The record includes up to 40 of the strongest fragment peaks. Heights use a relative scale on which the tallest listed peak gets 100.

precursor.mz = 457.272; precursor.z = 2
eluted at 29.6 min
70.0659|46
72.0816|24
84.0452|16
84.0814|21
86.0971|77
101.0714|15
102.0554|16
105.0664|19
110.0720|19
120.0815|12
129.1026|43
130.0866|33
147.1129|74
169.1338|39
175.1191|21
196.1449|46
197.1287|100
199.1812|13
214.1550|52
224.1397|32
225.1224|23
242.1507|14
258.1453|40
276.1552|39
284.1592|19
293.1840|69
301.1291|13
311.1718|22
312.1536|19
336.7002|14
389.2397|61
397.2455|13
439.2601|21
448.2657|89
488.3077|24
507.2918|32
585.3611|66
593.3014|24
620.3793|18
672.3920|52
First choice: QLSPVLEK - firm, 99%
Modifications: none; Calculated mass: 912.5280 Da; Explained intensity: 87%; Bonds covered: 6 of 7; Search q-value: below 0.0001; Protein: Thioredoxin (FRAAL5903, Q0RDE1); Protein positions: 52-59; Precursor neutral mass: 912.529 Da; Order not fixed by the main ion series: Q1-L2
Ion assignments:
ion	m/z
imm(P)	70.0659
imm(V)	72.0816
imm(E-H2O)	84.0452
imm(K-NH3)	84.0814
imm(L/I)	86.0971
a1	101.0714
imm(E)	102.0554
y1-H2O	129.1026
y1-NH3	130.0866
y1	147.1129
int PV-CO	169.1338
int PV	197.1287
a2	214.1550
b2-H2O	224.1397
b2-NH3	225.1224
b2	242.1507
y2-H2O	258.1453
y2	276.1552
int SPV	284.1592
y5(2+)	293.1840
b3-H2O	311.1718
b3-NH3	312.1536
y6(2+)	336.7002
y3	389.2397
int LSPV	397.2455
p-H2O(2+)	448.2657
y4	488.3077
b5-H2O	507.2918
y5	585.3611
b6-H2O	620.3793
y6	672.3920

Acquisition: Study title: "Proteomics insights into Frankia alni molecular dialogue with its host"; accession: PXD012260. The sample is from Frankia alni ACN14a. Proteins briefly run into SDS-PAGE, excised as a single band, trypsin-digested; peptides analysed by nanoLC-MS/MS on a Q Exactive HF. Sample details: strain: ACN14a. Protease used: trypsin.